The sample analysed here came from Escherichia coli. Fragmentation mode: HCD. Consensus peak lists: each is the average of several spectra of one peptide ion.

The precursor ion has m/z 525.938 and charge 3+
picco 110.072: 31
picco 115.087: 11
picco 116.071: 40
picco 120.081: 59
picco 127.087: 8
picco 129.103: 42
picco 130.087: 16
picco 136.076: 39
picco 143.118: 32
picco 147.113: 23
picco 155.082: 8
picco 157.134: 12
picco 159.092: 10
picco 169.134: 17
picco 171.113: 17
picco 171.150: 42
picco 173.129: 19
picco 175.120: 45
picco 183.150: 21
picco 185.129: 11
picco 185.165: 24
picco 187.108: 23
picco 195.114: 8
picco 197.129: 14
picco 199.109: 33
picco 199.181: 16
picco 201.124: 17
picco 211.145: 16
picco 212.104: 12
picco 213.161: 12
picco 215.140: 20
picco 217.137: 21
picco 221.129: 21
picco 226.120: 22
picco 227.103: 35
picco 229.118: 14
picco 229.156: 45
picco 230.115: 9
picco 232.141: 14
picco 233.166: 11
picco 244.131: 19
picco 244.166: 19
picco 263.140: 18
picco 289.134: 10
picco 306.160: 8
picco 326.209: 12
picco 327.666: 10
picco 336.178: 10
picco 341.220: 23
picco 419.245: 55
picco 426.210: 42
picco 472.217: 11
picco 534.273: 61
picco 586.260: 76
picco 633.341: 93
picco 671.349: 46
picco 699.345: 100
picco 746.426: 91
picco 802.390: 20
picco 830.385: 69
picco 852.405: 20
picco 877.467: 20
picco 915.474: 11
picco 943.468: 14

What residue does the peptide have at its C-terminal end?
Arginine [R].

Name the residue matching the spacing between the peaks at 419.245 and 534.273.
Gap: 115.028 | Match: aspartate (D) | Residue mass: 115.027

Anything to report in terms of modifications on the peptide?
The answer is no.

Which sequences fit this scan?
DRAENLMIVDLMR [confident, 99%]

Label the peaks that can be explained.
699.345 = b6; 633.341 = y5; 746.426 = y6; 586.260 = b5; 830.385 = b7; 534.273 = y4; 419.245 = y3; 671.349 = a6; 175.120 = y1; 802.390 = a7; 877.467 = y7; 943.468 = b8; 915.474 = a8; 472.217 = b4; 289.134 = y2-NH3; 306.160 = y2

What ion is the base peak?
That's b6 at m/z 699.345, in other words the first 6 residues (DRAENL), charge 1+.

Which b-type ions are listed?
b4, b5, b6, b7 and b8.

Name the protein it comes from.
Aminodeoxychorismate synthase component 1 (pabB, P05041), residues 299 to 311.

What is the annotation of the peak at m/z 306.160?
The peak at m/z 306.160 is assigned to y2, which represents the last 2 residues (MR), charge 1+.